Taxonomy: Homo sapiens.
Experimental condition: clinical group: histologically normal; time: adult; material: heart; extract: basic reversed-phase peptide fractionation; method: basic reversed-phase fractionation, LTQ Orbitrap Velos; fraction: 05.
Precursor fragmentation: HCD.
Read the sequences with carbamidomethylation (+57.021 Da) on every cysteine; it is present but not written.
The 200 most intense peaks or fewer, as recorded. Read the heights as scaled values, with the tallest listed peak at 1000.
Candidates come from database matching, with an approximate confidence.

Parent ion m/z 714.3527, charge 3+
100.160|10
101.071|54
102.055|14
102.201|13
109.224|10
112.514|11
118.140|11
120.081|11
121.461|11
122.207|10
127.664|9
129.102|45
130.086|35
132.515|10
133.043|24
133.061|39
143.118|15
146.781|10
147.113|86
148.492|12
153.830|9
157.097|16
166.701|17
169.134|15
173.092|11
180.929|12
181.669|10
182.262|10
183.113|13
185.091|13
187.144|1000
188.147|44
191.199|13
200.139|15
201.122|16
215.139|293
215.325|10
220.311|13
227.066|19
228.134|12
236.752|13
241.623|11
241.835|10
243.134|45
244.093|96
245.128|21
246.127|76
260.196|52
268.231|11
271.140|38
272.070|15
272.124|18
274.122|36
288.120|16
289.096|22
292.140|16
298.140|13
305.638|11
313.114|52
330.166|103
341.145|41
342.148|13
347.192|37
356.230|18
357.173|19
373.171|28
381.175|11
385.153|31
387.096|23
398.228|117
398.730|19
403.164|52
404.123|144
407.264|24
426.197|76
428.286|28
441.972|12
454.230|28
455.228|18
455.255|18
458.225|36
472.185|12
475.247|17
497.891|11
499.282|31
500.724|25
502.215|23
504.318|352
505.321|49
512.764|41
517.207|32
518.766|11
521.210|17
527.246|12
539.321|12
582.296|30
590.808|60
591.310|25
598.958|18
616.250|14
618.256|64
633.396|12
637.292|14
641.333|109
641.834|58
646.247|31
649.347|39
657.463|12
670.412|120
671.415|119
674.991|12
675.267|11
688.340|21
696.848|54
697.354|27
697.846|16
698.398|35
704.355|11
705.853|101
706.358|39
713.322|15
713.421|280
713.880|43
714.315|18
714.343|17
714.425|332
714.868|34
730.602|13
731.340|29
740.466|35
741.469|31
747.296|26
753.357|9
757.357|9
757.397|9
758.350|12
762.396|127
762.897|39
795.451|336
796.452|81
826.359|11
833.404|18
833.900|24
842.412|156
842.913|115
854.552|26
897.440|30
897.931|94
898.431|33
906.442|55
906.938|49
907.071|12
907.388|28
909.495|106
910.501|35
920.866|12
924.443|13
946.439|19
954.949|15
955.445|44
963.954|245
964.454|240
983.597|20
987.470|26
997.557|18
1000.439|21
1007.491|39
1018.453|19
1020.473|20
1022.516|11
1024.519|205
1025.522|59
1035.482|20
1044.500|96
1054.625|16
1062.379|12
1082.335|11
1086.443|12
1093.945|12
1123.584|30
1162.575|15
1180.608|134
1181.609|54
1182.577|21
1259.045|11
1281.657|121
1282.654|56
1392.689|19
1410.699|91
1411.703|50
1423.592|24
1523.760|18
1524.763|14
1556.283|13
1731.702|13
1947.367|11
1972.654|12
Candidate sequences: {"TLDQCIQ(+0.98)TGVDNPGHPFIK": "high, 99%"}
PTMs: deamidation on Q7
Precursor mass error: +4.8 ppm
Neutral mass: 2140.036 Da
Order taken from the database: T1-L2, G14-H15
Ions assigned:
* 147.113 = y1 +K
* 260.196 = y2 +I
* 407.264 = y3 +F
* 504.318 = y4 +P
* 698.398 = y6 +GH
* 795.451 = y7 +P
* 398.228 = y7++
* 909.495 = y8 +N
* 455.255 = y8++
* 1024.519 = y9 +D
* 512.764 = y9++
* 1123.584 = y10 +V
* 1180.608 = y11 +G
* 590.808 = y11++
* 1281.657 = y12 +T
* 641.333 = y12++
* 1410.699 = y13 +Q(+0.98)
* 705.853 = y13++
* 762.396 = y14++ +I
* 842.412 = y15++ +C
* 906.442 = y16++ +Q
* 963.954 = y17++ +D
* 215.139 = b2 +TL
* 330.166 = b3 +D
* 458.225 = b4 +Q
* 618.256 = b5 +C
* 731.340 = b6 +I
* 1018.453 = b9 +Q(+0.98)TG
* 129.102 = y1-H2O
* 130.086 = y1-NH3
* 1007.491 = y9-NH3
* 582.296 = y11-NH3++
* 1392.689 = y13-H2O
* 696.848 = y13-H2O++
* 833.404 = y15-H2O++
* 833.900 = y15-NH3++
* 897.440 = y16-H2O++
* 897.931 = y16-NH3++
* 954.949 = y17-H2O++
* 955.445 = y17-NH3++
* 1000.439 = b9-H2O
* 187.144 = a2
* 157.097 = int. GV
* 243.134 = int. IQ(+0.98)
* 244.093 = int. DQ
* 245.128 = int. PF
* 246.127 = int. CI-CO
* 272.124 = int. GVD
* 274.122 = int. CI
* 288.120 = int. Q(+0.98)TG
* 289.096 = int. QC
* 292.140 = int. PGH
* 373.171 = int. TGVD
* 403.164 = int. CIQ(+0.98)
* 404.123 = int. DQC
* 426.197 = int. VDNP
* 517.207 = int. LDQC
* 649.347 = int. PGHPFI
* 101.071 = Imm-Q
* 120.081 = Imm-F
* 133.043 = Imm-C(cam)
* 188.147 = a2 iso1
* 398.730 = y7++ iso1
* 505.321 = y4 iso1
* 591.310 = y11++ iso1
* 641.834 = y12++ iso1
* 697.354 = y13-H2O++ iso1
* 706.358 = y13++ iso1
* 762.897 = y14++ iso1
* 796.452 = y7 iso1
* 842.913 = y15++ iso1
* 898.431 = y16-NH3++ iso1
* 906.938 = y16++ iso1
* 910.501 = y8 iso1
* 964.454 = y17++ iso1
* 1025.522 = y9 iso1
* 1181.609 = y11 iso1
* 1282.654 = y12 iso1
* 1411.703 = y13 iso1